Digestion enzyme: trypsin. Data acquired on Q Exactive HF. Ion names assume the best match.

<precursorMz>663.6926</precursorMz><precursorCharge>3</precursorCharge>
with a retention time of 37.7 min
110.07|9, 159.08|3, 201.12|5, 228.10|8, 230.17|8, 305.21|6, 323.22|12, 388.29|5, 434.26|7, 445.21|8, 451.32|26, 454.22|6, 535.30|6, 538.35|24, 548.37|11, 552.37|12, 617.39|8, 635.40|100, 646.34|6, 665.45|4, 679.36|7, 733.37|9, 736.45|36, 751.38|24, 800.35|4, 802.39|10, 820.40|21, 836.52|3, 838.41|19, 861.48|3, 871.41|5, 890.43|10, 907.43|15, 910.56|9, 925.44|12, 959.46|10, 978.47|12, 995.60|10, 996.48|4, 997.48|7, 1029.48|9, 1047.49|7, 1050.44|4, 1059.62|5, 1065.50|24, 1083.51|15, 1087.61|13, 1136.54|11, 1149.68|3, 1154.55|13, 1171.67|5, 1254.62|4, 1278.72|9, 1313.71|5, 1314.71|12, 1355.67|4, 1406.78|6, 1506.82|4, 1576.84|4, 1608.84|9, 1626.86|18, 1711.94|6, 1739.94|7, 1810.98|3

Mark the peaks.
159.08,internal SA
201.12,internal VT
305.21,tag ion
434.26,b1
451.32,y1
535.30,b2
538.35,y2
617.39,y3-H2O
635.40,y3
646.34,b3-H2O
733.37,b4-H2O
736.45,y4
751.38,b4
820.40,b5-H2O
838.41,b5
907.43,b6-H2O
925.44,b6
978.47,b7-H2O
996.48,b7
1065.50,b8-H2O
1083.51,b8
1136.54,b9-H2O
1154.55,b9

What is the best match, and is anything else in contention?
[TMTpro]-ETESSSASAVTPSK[TMTpro] (99%)

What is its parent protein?
Ubiquitin carboxyl-terminal hydrolase (Usp14, Q5U2N2), residues 225 to 238.

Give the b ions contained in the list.
b1, b2, b4, b5, b6, b7, b8 and b9.

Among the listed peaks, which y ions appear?
y1, y2, y3 and y4.